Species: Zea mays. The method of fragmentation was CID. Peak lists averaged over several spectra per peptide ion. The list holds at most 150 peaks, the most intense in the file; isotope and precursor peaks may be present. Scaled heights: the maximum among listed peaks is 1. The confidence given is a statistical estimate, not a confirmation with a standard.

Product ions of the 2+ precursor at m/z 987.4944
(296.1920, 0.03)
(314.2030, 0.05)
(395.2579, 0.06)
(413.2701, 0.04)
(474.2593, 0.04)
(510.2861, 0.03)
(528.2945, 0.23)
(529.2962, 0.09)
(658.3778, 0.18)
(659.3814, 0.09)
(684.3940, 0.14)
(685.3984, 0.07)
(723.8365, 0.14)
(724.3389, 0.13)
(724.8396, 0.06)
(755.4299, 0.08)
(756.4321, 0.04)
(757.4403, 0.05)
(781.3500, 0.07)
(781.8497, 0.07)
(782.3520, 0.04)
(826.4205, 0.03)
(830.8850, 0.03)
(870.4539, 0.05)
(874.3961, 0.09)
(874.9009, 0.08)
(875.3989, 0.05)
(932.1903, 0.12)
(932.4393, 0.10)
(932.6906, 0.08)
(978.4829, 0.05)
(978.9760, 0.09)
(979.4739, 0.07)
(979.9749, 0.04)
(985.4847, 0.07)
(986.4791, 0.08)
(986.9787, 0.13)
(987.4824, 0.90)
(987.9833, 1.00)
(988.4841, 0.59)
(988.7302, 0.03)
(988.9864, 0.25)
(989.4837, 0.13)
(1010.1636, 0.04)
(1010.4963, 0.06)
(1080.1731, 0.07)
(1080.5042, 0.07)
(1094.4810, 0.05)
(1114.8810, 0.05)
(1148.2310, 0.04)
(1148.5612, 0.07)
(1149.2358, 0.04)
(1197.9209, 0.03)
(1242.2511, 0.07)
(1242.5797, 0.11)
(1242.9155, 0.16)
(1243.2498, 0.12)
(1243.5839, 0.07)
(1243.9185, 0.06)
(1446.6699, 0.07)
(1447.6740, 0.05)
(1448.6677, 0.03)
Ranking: {"LLSVDPSNYDDAPIEGIR": "high"}
Modified residues: none
Formula: C86H136N22O31
Intensity explained: 71%
Order not fixed by the main ion series: P6-N8, P13-I14, E15-R18
Assignments: 296.1920 b3-H2O, 314.2030 b3, 395.2579 b4-H2O, 413.2701 b4, 474.2593 y4, 510.2861 b5-H2O, 528.2945 b5, 529.2962 b5 13C, 684.3940 y6, 685.3984 y6 13C, 723.8365 y13++, 724.3389 y13++ 13C, 724.8396 y13++ 13C2, 755.4299 y7, 756.4321 y7 13C, 781.3500 y14++, 781.8497 y14++ 13C, 782.3520 y14++ 13C2, 826.4205 b8, 830.8850 y15++, 870.4539 y8, 874.3961 y16++, 874.9009 y16++ 13C, 875.3989 y16++ 13C2, 978.4829 precursor-H2O++, 978.9760 precursor-NH3++, 979.4739 precursor-NH3++ 13C, 979.9749 precursor-NH3++ 13C2, 985.4847 y9, 986.4791 y9 13C, 987.4824 precursor++, 987.9833 precursor++ 13C, 988.4841 precursor++ 13C2, 988.9864 precursor++ 13C3, 1446.6699 y13, 1447.6740 y13 13C, 1448.6677 y13 13C2